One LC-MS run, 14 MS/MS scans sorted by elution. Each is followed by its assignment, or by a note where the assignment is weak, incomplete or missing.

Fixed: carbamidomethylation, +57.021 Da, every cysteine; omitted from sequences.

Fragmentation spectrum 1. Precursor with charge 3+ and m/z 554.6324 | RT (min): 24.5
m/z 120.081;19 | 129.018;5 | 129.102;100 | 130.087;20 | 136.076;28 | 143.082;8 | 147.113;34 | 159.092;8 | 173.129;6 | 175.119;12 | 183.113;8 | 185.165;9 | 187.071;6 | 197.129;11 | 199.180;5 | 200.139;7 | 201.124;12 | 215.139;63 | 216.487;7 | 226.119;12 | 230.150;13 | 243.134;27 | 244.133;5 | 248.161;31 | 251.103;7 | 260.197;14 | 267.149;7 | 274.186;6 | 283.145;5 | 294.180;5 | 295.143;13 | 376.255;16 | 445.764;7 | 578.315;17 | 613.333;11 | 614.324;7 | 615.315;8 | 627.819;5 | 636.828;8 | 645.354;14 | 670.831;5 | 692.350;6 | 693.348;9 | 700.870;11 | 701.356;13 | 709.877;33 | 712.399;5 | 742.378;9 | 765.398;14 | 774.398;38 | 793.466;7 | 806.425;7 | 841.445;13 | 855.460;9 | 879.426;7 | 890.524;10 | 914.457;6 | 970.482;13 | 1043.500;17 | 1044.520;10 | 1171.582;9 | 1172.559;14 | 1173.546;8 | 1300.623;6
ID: LEEVRLDLDSDKTK as its M+1 isotope
Est. probability: 0.99
Molecular formula: C70H121N19O27 | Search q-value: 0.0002 | Order not fixed by the main ion series: V4-D7, S10-D11
Peaks accounted for:
129.102 y1-H2O
215.139 a2
774.398 y13++
147.113 y1
709.877 y12++
248.161 y2
243.134 b2
130.087 y1-NH3
578.315 y5
376.255 y3
645.354 y11++
765.398 y13-H2O++
230.150 y2-H2O
700.870 y12-H2O++
693.348 y6
855.460 b7
806.425 y7

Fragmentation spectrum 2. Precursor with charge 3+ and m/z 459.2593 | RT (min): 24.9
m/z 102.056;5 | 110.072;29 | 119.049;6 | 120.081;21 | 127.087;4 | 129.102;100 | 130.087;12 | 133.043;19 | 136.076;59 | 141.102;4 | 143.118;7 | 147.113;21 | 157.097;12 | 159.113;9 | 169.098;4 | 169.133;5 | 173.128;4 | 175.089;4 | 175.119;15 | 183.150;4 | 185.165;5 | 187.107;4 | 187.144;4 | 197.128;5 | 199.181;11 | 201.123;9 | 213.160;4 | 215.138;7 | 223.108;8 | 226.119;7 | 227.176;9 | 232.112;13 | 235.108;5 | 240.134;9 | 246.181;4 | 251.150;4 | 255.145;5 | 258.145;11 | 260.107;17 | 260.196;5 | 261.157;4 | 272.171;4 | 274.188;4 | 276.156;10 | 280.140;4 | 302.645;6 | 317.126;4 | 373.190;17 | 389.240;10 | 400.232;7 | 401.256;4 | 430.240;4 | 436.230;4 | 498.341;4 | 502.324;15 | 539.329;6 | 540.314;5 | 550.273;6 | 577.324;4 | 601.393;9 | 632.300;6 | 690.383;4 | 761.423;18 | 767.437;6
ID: YSVEKDIAAHIK as its M+2 isotope
Est. probability: 0.50
Next best: AM(+15.99)GKNGLSILDIK [0.15]
More than one peptide fits the precursor and some of the fragments.
Peaks accounted for, taking the likeliest candidate:
129.102 y1-H2O
136.076 Imm-Y
110.072 Imm-H
147.113 y1
130.087 y1-NH3
223.108 a2
539.329 y5
767.437 y7
260.196 y2
102.056 Imm-E
280.140 internal AAH

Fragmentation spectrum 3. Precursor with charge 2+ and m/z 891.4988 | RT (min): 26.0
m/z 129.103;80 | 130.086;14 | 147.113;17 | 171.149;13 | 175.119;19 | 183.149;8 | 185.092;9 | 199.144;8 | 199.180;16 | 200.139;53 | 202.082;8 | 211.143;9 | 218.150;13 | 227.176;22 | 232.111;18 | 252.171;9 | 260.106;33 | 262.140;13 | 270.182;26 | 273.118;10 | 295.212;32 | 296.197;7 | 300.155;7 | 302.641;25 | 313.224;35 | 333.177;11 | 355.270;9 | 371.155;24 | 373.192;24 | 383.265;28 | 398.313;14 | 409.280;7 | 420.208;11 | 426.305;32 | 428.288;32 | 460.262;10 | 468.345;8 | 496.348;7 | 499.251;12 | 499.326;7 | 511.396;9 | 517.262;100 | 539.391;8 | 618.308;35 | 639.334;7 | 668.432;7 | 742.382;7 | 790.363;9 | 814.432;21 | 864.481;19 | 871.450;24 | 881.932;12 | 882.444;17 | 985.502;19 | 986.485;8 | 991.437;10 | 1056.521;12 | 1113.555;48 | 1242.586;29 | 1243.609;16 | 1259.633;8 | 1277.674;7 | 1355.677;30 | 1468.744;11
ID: AKLILEGANGPVTPSADK as its M+1 isotope
Est. probability: 0.99
Molecular formula: C78H133N21O26 | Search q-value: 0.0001 | Order not fixed by the main ion series: A1-K2, P11-V12
Peaks accounted for:
517.262 y5
129.103 y1-H2O
200.139 b2
1113.555 y12
618.308 y6
313.224 b3
295.212 b3-H2O
426.305 b4
1355.677 y14
1242.586 y13
871.450 y9
371.155 internal PSAD
227.176 internal LI
814.432 y8
985.502 y10
147.113 y1
199.180 internal LI-CO
130.086 y1-NH3
398.313 a4
262.140 y2
1056.521 y11
499.251 y5-H2O
1468.744 y15
420.208 y4
333.177 y3
511.396 a5
355.270 internal KLI
185.092 internal PS
539.391 b5
300.155 internal LEG
668.432 b6
409.280 b4-NH3
296.197 b3-NH3

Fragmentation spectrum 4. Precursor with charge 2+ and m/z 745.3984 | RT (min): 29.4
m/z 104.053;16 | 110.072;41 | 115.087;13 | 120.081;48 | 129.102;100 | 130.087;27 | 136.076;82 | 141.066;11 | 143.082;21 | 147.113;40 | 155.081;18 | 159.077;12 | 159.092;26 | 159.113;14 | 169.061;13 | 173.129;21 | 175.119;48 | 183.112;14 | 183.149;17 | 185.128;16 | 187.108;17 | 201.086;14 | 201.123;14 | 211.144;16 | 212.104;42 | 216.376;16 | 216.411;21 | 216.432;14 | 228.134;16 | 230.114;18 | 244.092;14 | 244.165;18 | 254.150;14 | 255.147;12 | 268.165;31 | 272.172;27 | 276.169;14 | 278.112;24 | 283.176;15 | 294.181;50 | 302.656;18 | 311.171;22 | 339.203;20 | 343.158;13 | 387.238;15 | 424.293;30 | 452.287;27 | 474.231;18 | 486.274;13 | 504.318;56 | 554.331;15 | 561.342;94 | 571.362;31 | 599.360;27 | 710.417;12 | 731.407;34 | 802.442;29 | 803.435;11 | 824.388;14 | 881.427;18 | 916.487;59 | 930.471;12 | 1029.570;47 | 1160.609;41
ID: AASVMLNASASTLPR as its M+1 isotope
Est. probability: 0.99
Molecular formula: C62H109N19O21S | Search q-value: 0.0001 | Order not fixed by the main ion series: S9-L13
Peaks accounted for:
916.487 y9
175.119 y1
1029.570 y10
212.104 b3-H2O
1160.609 y11
731.407 y7
802.442 y8
272.172 y2
311.171 b4-H2O
143.082 b2
230.114 b3
104.053 Imm-M
115.087 a2
255.147 y2-NH3

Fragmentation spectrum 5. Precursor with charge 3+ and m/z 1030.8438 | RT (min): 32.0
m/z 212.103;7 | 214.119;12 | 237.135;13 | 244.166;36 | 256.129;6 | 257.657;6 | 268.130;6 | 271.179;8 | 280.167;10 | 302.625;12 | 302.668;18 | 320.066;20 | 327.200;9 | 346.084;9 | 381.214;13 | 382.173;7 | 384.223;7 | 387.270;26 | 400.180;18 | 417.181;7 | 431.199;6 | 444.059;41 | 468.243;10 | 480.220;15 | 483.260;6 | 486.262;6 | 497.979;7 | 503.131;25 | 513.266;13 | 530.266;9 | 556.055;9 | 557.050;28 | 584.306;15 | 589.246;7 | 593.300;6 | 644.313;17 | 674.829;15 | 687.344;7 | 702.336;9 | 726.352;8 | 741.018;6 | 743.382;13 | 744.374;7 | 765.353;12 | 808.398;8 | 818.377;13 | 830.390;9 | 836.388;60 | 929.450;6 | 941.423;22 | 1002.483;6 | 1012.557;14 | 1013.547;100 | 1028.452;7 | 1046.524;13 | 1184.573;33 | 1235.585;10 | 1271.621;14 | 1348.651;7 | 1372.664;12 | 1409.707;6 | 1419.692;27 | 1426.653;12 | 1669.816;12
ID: HVENPTSAPSTNLAPSLTSPSAVQIDDDPK as its M+2 isotope
Est. probability: 0.99
Molecular formula: C131H210N36O50 | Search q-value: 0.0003 | Order not fixed by the main ion series: H1-V2, E3-N4, P5-S7, P9-N12, P15-S16, P20-A22, P29-K30
Peaks accounted for:
836.388 b8
244.166 y2
1184.573 y11
1419.692 b14
400.180 internal NPTS
480.220 b4
674.829 b13++
584.306 internal PSTNLA
1271.621 y12
818.377 b8-H2O
237.135 b2
743.382 y14++
513.266 internal PSTNL
765.353 b7
1669.816 y16
1372.664 y13
1235.585 b12
830.390 y7
702.336 y6
808.398 a8
1348.651 b13
589.246 y5
483.260 internal PSAVQ
929.450 y8
256.129 internal SAP

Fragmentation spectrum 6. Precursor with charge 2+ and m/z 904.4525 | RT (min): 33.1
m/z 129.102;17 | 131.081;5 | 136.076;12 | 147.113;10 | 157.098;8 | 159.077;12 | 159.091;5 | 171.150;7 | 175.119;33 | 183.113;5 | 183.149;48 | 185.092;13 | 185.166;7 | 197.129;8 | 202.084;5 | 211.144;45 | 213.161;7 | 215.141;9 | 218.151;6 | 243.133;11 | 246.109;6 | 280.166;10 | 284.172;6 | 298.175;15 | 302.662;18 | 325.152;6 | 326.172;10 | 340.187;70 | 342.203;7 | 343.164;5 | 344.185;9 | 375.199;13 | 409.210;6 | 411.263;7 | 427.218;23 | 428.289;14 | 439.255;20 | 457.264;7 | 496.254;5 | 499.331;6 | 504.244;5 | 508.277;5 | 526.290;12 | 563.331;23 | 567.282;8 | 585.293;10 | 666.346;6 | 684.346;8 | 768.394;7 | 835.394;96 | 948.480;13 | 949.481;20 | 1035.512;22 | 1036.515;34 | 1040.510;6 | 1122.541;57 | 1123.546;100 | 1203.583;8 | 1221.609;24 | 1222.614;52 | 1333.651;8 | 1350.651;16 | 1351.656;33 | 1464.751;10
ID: SASPLEVSSLPAYEAER as its M+2 isotope
Est. probability: 0.99
Molecular formula: C78H124N20O29 | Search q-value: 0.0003 | Order not fixed by the main ion series: S1-A2, P11-Y13, A15-E16
Peaks accounted for:
1123.546 y10 M+1
835.394 y7
340.187 internal PLE
1122.541 y10
1222.614 y11 M+1
1036.515 y9 M+1
1351.656 y12 M+1
175.119 y1
1221.609 y11
427.218 internal SPLE
1035.512 y9
949.481 y8 M+1
439.255 internal PLEV
1350.651 y12
298.175 internal SPL
948.480 y8
375.199 y3
526.290 internal PLEVS
159.077 b2
136.076 Imm-Y
280.166 internal SPL-H2O
585.293 b6
1203.583 y11-H2O
684.346 b7
567.282 b6-H2O
1333.651 y12-NH3
342.203 internal LEV
246.109 b3
325.152 b4-H2O
666.346 b7-H2O
343.164 b4
504.244 y4
131.081 a2

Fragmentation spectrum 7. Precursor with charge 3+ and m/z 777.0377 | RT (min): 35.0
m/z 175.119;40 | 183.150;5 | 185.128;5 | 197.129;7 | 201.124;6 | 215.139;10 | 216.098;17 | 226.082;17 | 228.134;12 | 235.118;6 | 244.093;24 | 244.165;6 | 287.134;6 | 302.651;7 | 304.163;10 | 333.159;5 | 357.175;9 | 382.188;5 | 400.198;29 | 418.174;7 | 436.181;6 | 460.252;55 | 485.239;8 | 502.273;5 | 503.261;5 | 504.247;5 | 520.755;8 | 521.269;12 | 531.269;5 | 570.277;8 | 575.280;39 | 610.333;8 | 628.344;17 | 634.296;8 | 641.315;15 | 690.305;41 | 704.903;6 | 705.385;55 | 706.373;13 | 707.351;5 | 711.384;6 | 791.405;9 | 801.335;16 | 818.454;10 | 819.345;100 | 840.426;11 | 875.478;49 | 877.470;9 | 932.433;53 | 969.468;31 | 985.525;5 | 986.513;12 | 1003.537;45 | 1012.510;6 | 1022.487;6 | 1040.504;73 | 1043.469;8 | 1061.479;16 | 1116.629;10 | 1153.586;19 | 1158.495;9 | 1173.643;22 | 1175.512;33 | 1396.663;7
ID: YVHPLTEEAINEIEDDGVER as its M+1 isotope
Est. probability: 0.99
Molecular formula: C100H154N26O38 | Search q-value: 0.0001 | Order not fixed by the main ion series: Y1-H3, P4-L5, G17-V18
Peaks accounted for:
819.345 y7
1040.504 b9
460.252 y4
932.433 y8
690.305 y6
175.119 y1
575.280 y5
1175.512 y10
969.468 b8
400.198 b3
244.093 internal NE
1153.586 b10
216.098 internal NE-CO
226.082 internal NE-H2O
801.335 y7-H2O
1061.479 y9
641.315 internal PLTEEA
228.134 internal IN
840.426 b7
215.139 internal LT
304.163 y2
1158.495 y10-NH3
357.175 internal INE
520.755 b9++
1043.469 y9-H2O
570.277 internal PLTEE
485.239 b8++
610.333 b5
1396.663 b12
197.129 internal LT-H2O
1012.510 a9
1022.487 b9-H2O
711.384 b6
235.118 internal HP
287.134 y2-NH3
382.188 b3-H2O
185.128 internal AI

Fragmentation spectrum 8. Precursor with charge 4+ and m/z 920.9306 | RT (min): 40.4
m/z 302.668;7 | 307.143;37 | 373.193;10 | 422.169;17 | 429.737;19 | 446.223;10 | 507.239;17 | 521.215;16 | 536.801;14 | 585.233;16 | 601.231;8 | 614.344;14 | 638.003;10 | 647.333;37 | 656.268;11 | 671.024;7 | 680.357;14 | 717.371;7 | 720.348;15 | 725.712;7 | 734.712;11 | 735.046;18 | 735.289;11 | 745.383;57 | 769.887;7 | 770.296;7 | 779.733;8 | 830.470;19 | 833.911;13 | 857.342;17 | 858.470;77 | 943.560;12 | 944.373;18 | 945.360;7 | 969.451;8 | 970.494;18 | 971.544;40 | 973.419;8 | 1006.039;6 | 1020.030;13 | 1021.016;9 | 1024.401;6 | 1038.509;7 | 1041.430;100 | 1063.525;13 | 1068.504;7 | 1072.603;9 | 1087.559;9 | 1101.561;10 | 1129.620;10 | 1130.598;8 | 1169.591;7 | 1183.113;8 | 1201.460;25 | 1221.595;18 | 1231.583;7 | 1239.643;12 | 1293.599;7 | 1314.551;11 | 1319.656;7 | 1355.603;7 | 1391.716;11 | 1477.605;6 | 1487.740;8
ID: RPFGVGMLITGFDEKGPHVYYLCPSSNAYDCK as its M+2 isotope
Est. probability: 0.90
Molecular formula: C165H244N42O48S3 | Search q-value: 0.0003 | Order not fixed by the main ion series: R1-G6, F12-D13, E14-H18, S26-N27, C31-K32
Peaks accounted for:
1041.430 y9
858.470 b8
745.383 b7
971.544 b9
307.143 y2
647.333 b18+++
1201.460 y10
830.470 a8
429.737 b8++
735.046 b20+++ M+1
944.373 y8
970.494 b18++
857.342 y7
422.169 y3
521.215 y9++
585.233 y4
680.357 b19+++
614.344 b6
536.801 b10++
1020.030 b19++
943.560 a9
1239.643 b22++
1314.551 y11
1391.716 b13
734.712 b20+++
656.268 y5
1129.620 b11
373.193 b7++
1101.561 b20++
1072.603 b10
601.231 y10++
1319.656 b23++
1477.605 y12
1024.401 y9-NH3

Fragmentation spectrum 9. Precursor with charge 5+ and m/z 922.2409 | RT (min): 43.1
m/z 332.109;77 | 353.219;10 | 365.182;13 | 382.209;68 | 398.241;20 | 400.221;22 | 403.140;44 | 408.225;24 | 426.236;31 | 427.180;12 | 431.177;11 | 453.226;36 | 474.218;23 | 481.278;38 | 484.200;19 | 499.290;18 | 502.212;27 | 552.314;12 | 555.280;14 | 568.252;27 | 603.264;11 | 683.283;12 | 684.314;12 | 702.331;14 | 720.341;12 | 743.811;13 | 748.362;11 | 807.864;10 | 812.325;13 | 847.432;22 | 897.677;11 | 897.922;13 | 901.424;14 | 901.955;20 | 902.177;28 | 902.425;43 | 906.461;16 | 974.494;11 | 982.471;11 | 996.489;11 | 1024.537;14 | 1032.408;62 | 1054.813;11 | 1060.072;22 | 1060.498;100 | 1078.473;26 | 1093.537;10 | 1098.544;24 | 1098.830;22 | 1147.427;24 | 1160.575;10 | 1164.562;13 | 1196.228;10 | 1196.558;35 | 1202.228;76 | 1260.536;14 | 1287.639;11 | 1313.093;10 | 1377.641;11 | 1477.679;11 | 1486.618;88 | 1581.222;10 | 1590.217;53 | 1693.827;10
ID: AQVTVASEDVPN(+0.98)TLPEAEKLLQDHEQFKPEIDGYEDDFMR as its M+2 isotope
Est. probability: 0.45
Next best: AQVTVASEDVPNTLPEAEKLLQDHEQFKPEIDGYEDDFMR as its M+3 isotope [0.35]; AQVTVASEDVPNTLPEAEKLLQ(+0.98)DHEQFKPEIDGYEDDFMR as its M+2 isotope [0.05]
The extra dalton could be deamidation or an isotope peak.
Peaks accounted for, taking the likeliest candidate:
1060.498 y26+++
1486.618 y12
332.109 internal SED
382.209 b4-H2O
1032.408 y8
1590.217 y26++
902.425 b9 M+1
481.278 b5-H2O
453.226 y3
568.252 y4
1078.473 y17++
1147.427 y9
400.221 b4
499.290 b5
555.280 internal PEAEK
901.424 b9
1260.536 y10
743.811 y12++
812.325 y6
552.314 b6-H2O
683.283 y5
427.180 internal DVPN(+0.98)
982.471 b10-H2O
431.177 internal SEDV
1477.679 b39+++
1581.222 y26-H2O++
1313.093 y21++
807.864 y13++

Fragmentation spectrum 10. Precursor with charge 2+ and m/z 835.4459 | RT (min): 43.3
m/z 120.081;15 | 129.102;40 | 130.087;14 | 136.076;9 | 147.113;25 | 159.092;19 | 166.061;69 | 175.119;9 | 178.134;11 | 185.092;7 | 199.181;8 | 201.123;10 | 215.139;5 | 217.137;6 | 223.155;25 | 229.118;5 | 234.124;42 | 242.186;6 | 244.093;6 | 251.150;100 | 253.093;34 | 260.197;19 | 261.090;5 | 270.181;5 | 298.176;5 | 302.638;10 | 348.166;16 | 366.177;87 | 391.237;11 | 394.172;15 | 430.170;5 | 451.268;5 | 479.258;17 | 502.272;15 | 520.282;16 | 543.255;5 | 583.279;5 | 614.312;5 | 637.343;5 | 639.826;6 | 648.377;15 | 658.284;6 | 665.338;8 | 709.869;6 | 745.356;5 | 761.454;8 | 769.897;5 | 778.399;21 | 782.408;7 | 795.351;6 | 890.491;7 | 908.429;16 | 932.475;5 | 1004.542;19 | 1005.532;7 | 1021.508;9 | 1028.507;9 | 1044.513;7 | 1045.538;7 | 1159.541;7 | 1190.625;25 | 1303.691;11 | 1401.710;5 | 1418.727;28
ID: IHDLWNELKEMLK as its M+1 isotope
Est. probability: 0.99
Molecular formula: C76H121N19O21S | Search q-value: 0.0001 | Order not fixed by the main ion series: none
Peaks accounted for:
251.150 b2
366.177 b3
129.102 y1-H2O
253.093 internal HD
1418.727 y11
223.155 a2
147.113 y1
1190.625 y9
778.399 y12++
159.092 Imm-W
1004.542 y8
260.197 y2
479.258 b4
348.166 b3-H2O
908.429 b7
520.282 y4
648.377 y5
502.272 y4-H2O
130.087 y1-NH3
1303.691 y10
391.237 y3
201.123 internal DL-CO
1021.508 b8
665.338 b5
761.454 y6
890.491 y7
639.826 b10++
709.869 y11++
242.186 y2-H2O
244.093 internal NE
451.268 a4
637.343 a5
769.897 y12-NH3++
543.255 internal LWNE
229.118 internal DL
261.090 internal EM
1401.710 y11-NH3
430.170 internal WNE

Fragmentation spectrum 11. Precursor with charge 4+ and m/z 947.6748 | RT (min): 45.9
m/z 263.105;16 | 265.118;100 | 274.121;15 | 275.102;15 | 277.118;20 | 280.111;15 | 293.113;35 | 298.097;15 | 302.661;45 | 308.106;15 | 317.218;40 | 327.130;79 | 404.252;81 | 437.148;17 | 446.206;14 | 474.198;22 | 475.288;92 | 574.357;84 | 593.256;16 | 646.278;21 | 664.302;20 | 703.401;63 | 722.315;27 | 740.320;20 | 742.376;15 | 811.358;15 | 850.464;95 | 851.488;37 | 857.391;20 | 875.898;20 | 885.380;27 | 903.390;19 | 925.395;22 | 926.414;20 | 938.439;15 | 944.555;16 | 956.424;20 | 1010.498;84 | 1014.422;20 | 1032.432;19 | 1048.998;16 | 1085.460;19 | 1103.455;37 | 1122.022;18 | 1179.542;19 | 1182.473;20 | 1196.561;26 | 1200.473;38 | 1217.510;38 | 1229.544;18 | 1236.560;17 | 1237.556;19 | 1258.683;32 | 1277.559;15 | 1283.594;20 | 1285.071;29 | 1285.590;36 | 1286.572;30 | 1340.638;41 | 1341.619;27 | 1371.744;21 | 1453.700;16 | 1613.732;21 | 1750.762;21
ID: EYFDKGYEANPNDFMTLHCLGSWCFEVASLGK as its M+2 isotope
Est. probability: 0.98
Molecular formula: C170H241N41O52S3 | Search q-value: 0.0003 | Order not fixed by the main ion series: E1-Y2, F3-G6, F14-L17, L30-K32
Peaks accounted for:
265.118 a2
850.464 y8
475.288 y5
1010.498 y9
574.357 y6
404.252 y4
327.130 internal PND
703.401 y7
1340.638 y12
317.218 y3
1217.510 b10
1200.473 b10-NH3
1103.455 b9
293.113 b2
1286.572 b22-H2O++
1285.071 y22++
722.315 b6-H2O
885.380 b7-H2O
1196.561 y10
474.198 internal PNDF
1613.732 y14
277.118 internal FE
740.320 b6
1014.422 b8-H2O
875.898 y15++
1283.594 y11
1085.460 b9-H2O
1032.432 b8
1179.542 y20++
903.390 b7
1122.022 y19++
437.148 internal CFE
1236.560 y21++
1453.700 y13
263.105 internal FD
280.111 internal CF-CO
308.106 internal CF
275.102 b2-H2O
274.121 internal CL
298.097 internal HC

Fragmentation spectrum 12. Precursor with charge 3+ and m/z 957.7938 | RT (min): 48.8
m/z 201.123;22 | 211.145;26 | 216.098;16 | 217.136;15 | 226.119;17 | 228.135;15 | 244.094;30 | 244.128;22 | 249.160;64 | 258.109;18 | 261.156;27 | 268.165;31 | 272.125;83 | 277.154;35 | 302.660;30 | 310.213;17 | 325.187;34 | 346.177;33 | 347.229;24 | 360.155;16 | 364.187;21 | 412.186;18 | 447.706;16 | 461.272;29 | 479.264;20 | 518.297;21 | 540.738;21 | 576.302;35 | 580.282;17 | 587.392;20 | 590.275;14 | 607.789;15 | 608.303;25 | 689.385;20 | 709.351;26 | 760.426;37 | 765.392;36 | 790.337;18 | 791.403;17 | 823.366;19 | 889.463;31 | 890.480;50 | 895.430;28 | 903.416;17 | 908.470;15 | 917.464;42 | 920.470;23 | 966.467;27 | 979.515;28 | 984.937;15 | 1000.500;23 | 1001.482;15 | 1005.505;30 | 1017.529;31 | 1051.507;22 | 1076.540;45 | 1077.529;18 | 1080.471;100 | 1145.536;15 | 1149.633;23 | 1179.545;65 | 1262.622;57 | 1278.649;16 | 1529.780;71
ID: IYSINEGYASCWFEGIANYINEKK as its M+2 isotope
Est. probability: 0.90
Molecular formula: C131H189N31O40S | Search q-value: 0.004 | Order not fixed by the main ion series: I1-Y2, I4-F13, G15-I16, N18-I20, N21-K24
Peaks accounted for:
249.160 a2
890.480 y7-H2O
277.154 b2
346.177 b3-H2O
979.515 y8
1149.633 y10
364.187 b3
518.297 y4
1278.649 y11
908.470 y7

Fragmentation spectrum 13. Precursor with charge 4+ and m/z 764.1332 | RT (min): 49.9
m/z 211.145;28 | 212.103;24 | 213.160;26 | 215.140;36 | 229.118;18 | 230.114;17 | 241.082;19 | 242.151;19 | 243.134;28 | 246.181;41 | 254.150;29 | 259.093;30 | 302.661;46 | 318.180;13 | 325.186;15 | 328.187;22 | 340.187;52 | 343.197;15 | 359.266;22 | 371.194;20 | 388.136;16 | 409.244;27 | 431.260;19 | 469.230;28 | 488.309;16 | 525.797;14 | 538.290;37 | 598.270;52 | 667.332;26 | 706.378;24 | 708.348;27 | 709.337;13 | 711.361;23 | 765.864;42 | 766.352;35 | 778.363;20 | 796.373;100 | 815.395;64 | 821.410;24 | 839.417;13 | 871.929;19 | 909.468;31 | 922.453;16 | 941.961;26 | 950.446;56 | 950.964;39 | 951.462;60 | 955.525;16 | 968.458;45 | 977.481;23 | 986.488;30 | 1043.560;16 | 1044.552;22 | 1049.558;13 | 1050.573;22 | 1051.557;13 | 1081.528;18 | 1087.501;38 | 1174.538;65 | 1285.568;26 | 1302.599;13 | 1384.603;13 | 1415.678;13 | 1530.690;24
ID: TAPTPLEEEIAGTLVDLQSHEDMSELVK as its M+1 isotope
Est. probability: 0.99
Molecular formula: C131H214N32O49S | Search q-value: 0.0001 | Order not fixed by the main ion series: T1-T4, P5-E8, M23-S24, V27-K28
Peaks accounted for:
1174.538 y10
815.395 y14++
951.462 y17++ M+1
950.446 y8
598.270 internal PLEEE
340.187 internal PLE
968.458 b9
765.864 y13++
246.181 y2
950.964 y17++
1087.501 y9
538.290 internal PTPLE
215.140 internal TL
259.093 internal EE
986.488 y18++
243.134 internal LE
469.230 internal PLEE
211.145 internal PL
708.348 y12++
409.244 internal PTPL
667.332 internal PTPLEE
941.961 y17-H2O++
1285.568 y11-NH3
213.160 internal LV
1530.690 y13
212.103 internal AGT-H2O
706.378 y6
821.410 y7
977.481 y18-H2O++
359.266 y3
328.187 internal LVD
371.194 b4
241.082 internal EE-H2O
242.151 a3
871.929 y15++
1081.528 b10
229.118 internal DL
230.114 internal AGT
488.309 y4
922.453 y16++
388.136 internal EEE
343.197 a4
1415.678 y12
1302.599 y11
839.417 b8

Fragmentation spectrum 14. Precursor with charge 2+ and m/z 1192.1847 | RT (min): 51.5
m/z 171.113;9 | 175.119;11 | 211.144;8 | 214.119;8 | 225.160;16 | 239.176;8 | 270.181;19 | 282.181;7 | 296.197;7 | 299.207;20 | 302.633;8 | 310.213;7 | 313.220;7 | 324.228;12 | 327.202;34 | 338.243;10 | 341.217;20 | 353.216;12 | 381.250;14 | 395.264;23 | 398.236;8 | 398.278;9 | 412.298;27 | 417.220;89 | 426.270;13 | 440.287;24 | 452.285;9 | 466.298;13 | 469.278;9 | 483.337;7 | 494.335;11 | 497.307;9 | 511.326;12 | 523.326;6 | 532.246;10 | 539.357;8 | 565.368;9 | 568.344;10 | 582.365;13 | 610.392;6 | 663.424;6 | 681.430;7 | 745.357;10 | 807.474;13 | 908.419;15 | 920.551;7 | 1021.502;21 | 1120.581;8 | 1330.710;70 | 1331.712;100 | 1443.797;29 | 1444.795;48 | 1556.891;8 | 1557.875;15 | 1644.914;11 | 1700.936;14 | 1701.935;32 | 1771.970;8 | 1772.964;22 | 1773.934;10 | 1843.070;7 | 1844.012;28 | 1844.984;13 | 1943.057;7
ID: LGVGLVAAGSILPLVLYNVDGGQR as its M+2 isotope
Est. probability: 0.99
Molecular formula: C108H181N29O31 | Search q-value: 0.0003 | Order not fixed by the main ion series: L1-G2, G9-S10, P13-L14, N18-V19, G21-Q23
Peaks accounted for:
1331.712 y12 M+1
417.220 y4
1330.710 y12
1444.795 y13 M+1
327.202 b4
1701.935 y16 M+1
1443.797 y13
440.287 b5
1772.964 y17 M+1
1021.502 y9
341.217 internal GLVA
299.207 a4
270.181 b3
908.419 y8
1700.936 y16
807.474 b10-H2O
324.228 internal ILP
175.119 y1
745.357 y7
532.246 y5
171.113 b2
1120.581 y10
539.357 b6
214.119 internal GVG
1556.891 y14
1771.970 y17
681.430 b8
920.551 b11-H2O
310.213 internal PLV
610.392 b7
663.424 b8-H2O

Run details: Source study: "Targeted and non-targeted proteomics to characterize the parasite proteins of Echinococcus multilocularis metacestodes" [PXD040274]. The material is from Echinococcus multilocularis. Sample details: material: metacestode vesicle tissue; method: nanoLC C18, Q Exactive, data-dependent label-free. Protein cleavage by trypsin. The technique used to fragment the peptides was HCD.